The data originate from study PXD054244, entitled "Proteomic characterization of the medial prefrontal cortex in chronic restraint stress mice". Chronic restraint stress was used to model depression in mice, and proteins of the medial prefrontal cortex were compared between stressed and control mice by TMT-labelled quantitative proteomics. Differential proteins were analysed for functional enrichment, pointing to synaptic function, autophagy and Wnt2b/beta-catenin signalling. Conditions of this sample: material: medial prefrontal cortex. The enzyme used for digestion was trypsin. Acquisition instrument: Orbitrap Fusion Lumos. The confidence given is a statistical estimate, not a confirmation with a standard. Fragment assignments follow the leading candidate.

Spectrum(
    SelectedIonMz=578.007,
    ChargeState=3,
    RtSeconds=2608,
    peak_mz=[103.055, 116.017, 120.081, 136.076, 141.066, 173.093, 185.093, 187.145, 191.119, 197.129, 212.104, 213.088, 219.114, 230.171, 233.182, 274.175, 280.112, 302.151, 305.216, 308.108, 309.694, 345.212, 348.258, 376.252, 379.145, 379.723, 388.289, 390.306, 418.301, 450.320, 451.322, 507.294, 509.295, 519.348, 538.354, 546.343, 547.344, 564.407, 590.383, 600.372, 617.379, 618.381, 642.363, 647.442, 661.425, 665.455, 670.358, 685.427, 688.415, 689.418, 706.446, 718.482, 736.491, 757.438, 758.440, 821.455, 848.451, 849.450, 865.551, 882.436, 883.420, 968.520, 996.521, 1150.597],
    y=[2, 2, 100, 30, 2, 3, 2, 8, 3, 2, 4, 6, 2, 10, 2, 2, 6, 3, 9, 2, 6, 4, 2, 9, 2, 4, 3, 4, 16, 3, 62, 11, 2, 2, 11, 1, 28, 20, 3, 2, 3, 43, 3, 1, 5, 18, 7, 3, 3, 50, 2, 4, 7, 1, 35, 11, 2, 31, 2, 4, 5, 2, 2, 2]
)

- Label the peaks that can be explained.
  451.32 (y1) | 564.41 (y2) | 665.46 (y3) | 736.49 (y4) | 418.30 (b1) | 547.34 (b2) | 618.38 (b3) | 689.42 (b4) | 849.45 (b5) | 996.52 (b6) | 647.44 (y3-H2O) | 718.48 (y4-H2O) | 865.55 (y5-H2O) | 600.37 (b3-H2O) | 1150.60 (b8-H2O) | 390.31 (a1) | 519.35 (a2) | 590.38 (a3) | 661.43 (a4) | 821.46 (a5) | 968.52 (a6) | 173.09 (int(AT)) | 191.12 (int(FA-CO)) | 219.11 (int(FA)) | 280.11 (int(C[+57.0215]F-CO)) | 308.11 (int(C[+57.0215]F)) | 379.15 (int(AC[+57.0215]F)) | 120.08 (imm. F) | 305.22 (intact tag)

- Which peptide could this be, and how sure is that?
  [+304.2071]-IEAAC[+57.0215]FATIK[+304.2071]
Confidence in the match: 99%

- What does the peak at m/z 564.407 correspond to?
  The ion y2 gives the peak at m/z 564.407; it corresponds to the last 2 residues (IK), charge 1+.